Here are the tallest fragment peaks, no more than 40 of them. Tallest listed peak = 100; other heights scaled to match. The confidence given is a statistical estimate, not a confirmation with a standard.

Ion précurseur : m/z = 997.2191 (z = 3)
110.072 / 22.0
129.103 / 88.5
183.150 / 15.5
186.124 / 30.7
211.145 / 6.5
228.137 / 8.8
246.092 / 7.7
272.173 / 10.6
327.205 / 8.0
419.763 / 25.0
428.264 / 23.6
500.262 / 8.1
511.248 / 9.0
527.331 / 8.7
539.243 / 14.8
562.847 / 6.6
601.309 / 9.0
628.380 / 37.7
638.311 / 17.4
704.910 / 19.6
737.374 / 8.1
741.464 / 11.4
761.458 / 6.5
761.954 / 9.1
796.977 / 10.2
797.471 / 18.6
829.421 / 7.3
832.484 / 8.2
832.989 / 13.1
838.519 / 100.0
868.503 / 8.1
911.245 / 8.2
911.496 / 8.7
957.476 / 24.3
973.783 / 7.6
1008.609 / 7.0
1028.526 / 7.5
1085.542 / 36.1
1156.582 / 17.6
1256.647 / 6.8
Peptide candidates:
- KVALAESPLVTALDLAAAVAGAGAEVTGGNPR (prob. 90%)
Modifications: none; Calculated monoisotopic mass: 2988.6244 Da; Matched intensity: 34%; Backbone bonds with an ion: 13 of 31; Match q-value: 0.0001
Labelled peaks:
110.072 / 22.0 unknown
129.103 / 88.5 unknown
183.150 / 15.5 unknown
186.124 / 30.7 unknown
211.145 / 6.5 b2-NH3
228.137 / 8.8 int VAG
246.092 / 7.7 unknown
272.173 / 10.6 y2
327.205 / 8.0 int LAAA
419.763 / 25.0 unknown
428.264 / 23.6 unknown
500.262 / 8.1 y5
511.248 / 9.0 unknown
527.331 / 8.7 unknown
539.243 / 14.8 unknown
562.847 / 6.6 unknown
601.309 / 9.0 y6
628.380 / 37.7 unknown
638.311 / 17.4 unknown
704.910 / 19.6 b14^2
737.374 / 8.1 unknown
741.464 / 11.4 unknown
761.458 / 6.5 b15^2
761.954 / 9.1 b15^2+i
796.977 / 10.2 b16^2
797.471 / 18.6 b16^2+i
829.421 / 7.3 y8
832.484 / 8.2 b17^2
832.989 / 13.1 b17^2+i
838.519 / 100.0 unknown
868.503 / 8.1 unknown
911.245 / 8.2 unknown
911.496 / 8.7 unknown
957.476 / 24.3 y10
973.783 / 7.6 unknown
1008.609 / 7.0 b10
1028.526 / 7.5 y11
1085.542 / 36.1 y12
1156.582 / 17.6 y13
1256.647 / 6.8 unknown

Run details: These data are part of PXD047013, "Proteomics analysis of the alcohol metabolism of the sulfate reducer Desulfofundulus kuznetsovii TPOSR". Sampled organism(s): Desulfofundulus sp. TPOSR. The sample: strain: TPOSR (DSM 110707); genome: GCF_011393055.1; material: cells; treatment: lactate (20 mM) as electron donor; time: mid-exponential phase. Proteins were digested with trypsin. Instrument = Orbitrap Exploris 480; fragmentation = HCD.